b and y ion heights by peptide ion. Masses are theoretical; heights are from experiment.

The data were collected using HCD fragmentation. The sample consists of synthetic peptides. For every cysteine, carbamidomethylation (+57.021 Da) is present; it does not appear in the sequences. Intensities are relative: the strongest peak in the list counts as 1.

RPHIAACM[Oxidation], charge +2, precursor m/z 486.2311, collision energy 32
166.053 / 0.920 <y1>
252.656 / 0.140 <b4 2+>
254.161 / 0.580 <b2>
288.174 / 0.380 <b5 2+>
323.693 / 0.240 <b6 2+>
326.084 / 0.830 <y2>
391.220 / 0.260 <b3>
397.121 / 0.170 <y3>
403.708 / 0.070 <b7 2+>
468.158 / 0.070 <y4>
504.304 / 0.340 <b4>
575.341 / 0.580 <b5>
646.378 / 1.000 <b6>
718.301 / 0.090 <y6>
806.409 / 0.390 <b7>

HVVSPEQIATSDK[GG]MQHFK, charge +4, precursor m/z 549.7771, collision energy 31
147.113 / 0.160 <y1>
187.104 / 0.030 <y4 3+>
237.135 / 0.170 <b2>
260.648 / 0.080 <b5 2+>
294.181 / 0.140 <y2>
325.169 / 0.180 <b6 2+>
336.203 / 0.100 <b3>
389.198 / 0.080 <b7 2+>
423.235 / 0.660 <b4>
431.240 / 0.130 <y3>
445.740 / 0.020 <b8 2+>
466.742 / 0.050 <y6 2+>
559.299 / 0.080 <y4>
567.772 / 0.270 <y8 2+>
618.296 / 0.450 <y9 2+>
649.330 / 0.410 <b6>
653.814 / 1.000 <y10 2+>
690.339 / 0.120 <y5>
710.356 / 0.450 <y11 2+>
774.385 / 0.120 <y12 2+>
777.389 / 0.410 <b7>
932.477 / 0.080 <y6>
1047.504 / 0.060 <y7>
1134.536 / 0.080 <y8>
1235.584 / 0.050 <y9>

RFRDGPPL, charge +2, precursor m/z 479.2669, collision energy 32
132.102 / 0.063 <y1>
229.155 / 0.291 <y2>
288.156 / 1.000 <b4 2+>
316.667 / 0.038 <b5 2+>
326.207 / 0.253 <y3>
365.193 / 0.127 <b6 2+>
383.229 / 0.190 <y4>
413.720 / 0.089 <b7 2+>
460.278 / 0.051 <b3>
575.305 / 0.215 <b4>
632.326 / 0.076 <b5>
801.425 / 0.127 <y7>

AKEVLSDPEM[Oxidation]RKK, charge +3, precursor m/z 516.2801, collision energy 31
147.113 / 0.110 <y1>
200.139 / 0.170 <b2>
275.208 / 0.020 <y2>
289.676 / 0.030 <y4 2+>
329.182 / 0.100 <b3>
402.723 / 1.000 <y6 2+>
428.250 / 0.050 <b4>
460.237 / 0.020 <y7 2+>
503.753 / 0.110 <y8 2+>
541.334 / 0.040 <b5>
560.295 / 0.240 <y9 2+>
578.344 / 0.070 <y4>
609.829 / 0.250 <y10 2+>
628.366 / 0.020 <b6>
674.350 / 0.820 <y11 2+>
738.398 / 0.030 <y12 2+>
743.393 / 0.230 <b7>
804.440 / 0.150 <y6>
1006.499 / 0.030 <y8>

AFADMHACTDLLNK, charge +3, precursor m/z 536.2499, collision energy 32
147.113 / 0.280 <y1>
219.113 / 0.530 <b2>
261.156 / 0.540 <y2>
374.240 / 0.170 <y3>
487.324 / 0.240 <y4>
536.266 / 0.710 <y9 2+>
601.786 / 0.310 <y10 2+>
659.300 / 0.210 <y11 2+>
673.276 / 0.040 <b6>
694.818 / 1.000 <y12 2+>
703.398 / 0.090 <y6>
768.353 / 0.170 <y13 2+>
863.429 / 0.230 <y7>
934.466 / 0.500 <y8>
1071.525 / 0.110 <y9>

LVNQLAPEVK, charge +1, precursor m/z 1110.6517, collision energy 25
246.181 / 0.060 <y2>
327.203 / 0.010 <b3>
455.261 / 0.080 <b4>
472.277 / 1.000 <y4>
543.314 / 0.270 <y5>
568.345 / 0.100 <b5>
639.382 / 0.220 <b6>
656.398 / 0.070 <y6>
784.456 / 0.030 <y7>
865.478 / 0.050 <b8>
898.499 / 0.080 <y8>
964.546 / 0.080 <b9>

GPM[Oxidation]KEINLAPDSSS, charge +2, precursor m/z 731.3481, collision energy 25
193.082 / 0.020 <y2>
280.114 / 0.020 <y3>
430.212 / 0.020 <b4>
450.236 / 0.010 <b8 2+>
485.755 / 0.040 <b9 2+>
492.194 / 1.000 <y5>
559.254 / 0.020 <b5>
563.231 / 0.280 <y6>
591.795 / 0.020 <b11 2+>
635.311 / 0.030 <b12 2+>
672.339 / 0.080 <b6>
676.315 / 0.020 <y7>
678.827 / 0.030 <b13 2+>
786.381 / 0.040 <b7>
790.358 / 0.030 <y8>
899.466 / 0.160 <b8>
970.503 / 0.500 <b9>
1182.582 / 0.010 <b11>

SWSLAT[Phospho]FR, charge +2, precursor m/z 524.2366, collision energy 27
175.119 / 0.060 <y1>
274.119 / 0.670 <b2>
322.187 / 0.150 <y2>
361.151 / 0.100 <b3>
387.681 / 0.020 <y6 2+>
503.201 / 0.020 <y3>
574.238 / 0.110 <y4>
687.323 / 0.160 <y5>
774.355 / 1.000 <y6>

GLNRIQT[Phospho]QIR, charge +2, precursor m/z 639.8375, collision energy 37
171.113 / 0.170 <b2>
175.119 / 1.000 <y1>
285.156 / 0.060 <b3>
288.203 / 0.180 <y2>
416.262 / 0.320 <y3>
441.257 / 0.390 <b4>
554.341 / 0.200 <b5>
682.399 / 0.240 <b6>

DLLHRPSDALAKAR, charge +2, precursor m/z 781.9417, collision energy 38
175.119 / 0.660 <y1>
229.118 / 0.170 <b2>
246.156 / 0.270 <y2>
479.261 / 0.100 <b4>
611.344 / 0.100 <y11 2+>
629.409 / 0.610 <y6>
635.362 / 0.140 <b5>
667.886 / 0.110 <y12 2+>
724.428 / 0.630 <y13 2+>
928.521 / 1.000 <y9>
934.474 / 0.430 <b8>
1005.511 / 0.110 <b9>
1189.632 / 0.110 <b11>
1317.727 / 0.070 <b12>
1388.765 / 0.080 <b13>

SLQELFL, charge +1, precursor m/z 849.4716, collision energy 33
201.123 / 0.320 <b2>
279.170 / 0.230 <y2>
329.182 / 0.550 <b3>
458.225 / 1.000 <b4>
571.309 / 0.220 <b5>

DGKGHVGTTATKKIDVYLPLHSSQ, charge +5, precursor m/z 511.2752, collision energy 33
147.076 / 0.442 <y1>
173.056 / 0.032 <b2>
248.119 / 0.084 <b5 2+>
297.653 / 0.095 <b6 2+>
301.151 / 0.021 <b3>
321.140 / 0.032 <y3>
326.164 / 0.284 <b7 2+>
334.672 / 0.474 <y6 2+>
358.172 / 0.032 <b4>
376.688 / 0.126 <b8 2+>
391.214 / 0.032 <y7 2+>
427.212 / 0.105 <b9 2+>
427.902 / 0.032 <b13 3+>
458.199 / 0.347 <y4>
462.730 / 0.095 <b10 2+>
465.597 / 0.042 <b14 3+>
495.231 / 0.368 <b5>
503.939 / 0.137 <b15 3+>
513.254 / 0.032 <b11 2+>
536.962 / 0.189 <b16 3+>
543.638 / 0.168 <y14 3+>
567.317 / 0.074 <y15 3+>
571.283 / 0.116 <y5>
577.302 / 0.053 <b12 2+>
591.316 / 0.221 <b17 3+>
594.299 / 0.137 <b6>
629.011 / 0.032 <b18 3+>
641.349 / 0.042 <b13 2+>
651.321 / 0.211 <b7>
668.336 / 1.000 <y6>
697.891 / 0.042 <b14 2+>
752.369 / 0.042 <b8>
755.405 / 0.095 <b15 2+>
781.420 / 0.063 <y7>
804.939 / 0.084 <b16 2+>
886.471 / 0.042 <b17 2+>
924.453 / 0.021 <b10>
943.013 / 0.021 <b18 2+>